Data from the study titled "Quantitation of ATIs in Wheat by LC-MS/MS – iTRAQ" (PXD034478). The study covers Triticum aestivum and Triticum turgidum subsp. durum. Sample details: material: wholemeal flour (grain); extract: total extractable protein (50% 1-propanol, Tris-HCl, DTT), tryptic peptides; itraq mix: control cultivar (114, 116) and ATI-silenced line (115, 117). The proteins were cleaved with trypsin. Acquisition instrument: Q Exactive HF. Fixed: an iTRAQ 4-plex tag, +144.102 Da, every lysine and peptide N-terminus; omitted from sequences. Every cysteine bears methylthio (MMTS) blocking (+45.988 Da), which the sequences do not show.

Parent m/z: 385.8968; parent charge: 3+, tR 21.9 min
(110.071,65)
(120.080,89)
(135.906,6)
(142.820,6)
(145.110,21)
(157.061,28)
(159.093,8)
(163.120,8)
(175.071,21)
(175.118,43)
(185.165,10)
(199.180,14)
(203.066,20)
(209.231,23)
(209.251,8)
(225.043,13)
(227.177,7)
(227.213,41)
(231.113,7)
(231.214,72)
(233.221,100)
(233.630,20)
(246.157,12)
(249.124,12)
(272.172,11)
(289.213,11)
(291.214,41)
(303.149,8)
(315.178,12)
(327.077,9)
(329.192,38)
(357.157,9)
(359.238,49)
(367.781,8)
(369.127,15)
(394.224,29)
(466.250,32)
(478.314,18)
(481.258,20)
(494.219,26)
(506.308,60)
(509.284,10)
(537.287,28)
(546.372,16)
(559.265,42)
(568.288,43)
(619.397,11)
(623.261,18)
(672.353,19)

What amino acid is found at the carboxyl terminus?
R (arginine).

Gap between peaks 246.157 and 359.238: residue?
The interval measures 113.081 and matches leucine or isoleucine (L/I), residue mass 113.084.

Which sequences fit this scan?
TIFIAHGPR
Estimated confidence: 0.99

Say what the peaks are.
y1 = 175.118, y2 = 272.172, y3 = 329.192, y4 = 466.250, y4 2+ = 233.630, y5 = 537.287, b1 = 246.157, b2 = 359.238, b3 = 506.308, b4 = 619.397, a3 = 478.314, imm H = 110.071, imm F = 120.080, tag ion = 145.110

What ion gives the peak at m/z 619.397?
Ion: b4. m/z: 619.397. Corresponds to the first 4 residues (TIFI), charge 1+.

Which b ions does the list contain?
b1, b2, b3 and b4.

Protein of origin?
Ectonucleotide pyrophosphatase/phosphodiesterase family member 3 (TRITD_3Av1G031550, A0A9R0RC38, Triticum turgidum), residues 621 to 629 (shared; other genes: 1).

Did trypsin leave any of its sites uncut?
No missed sites.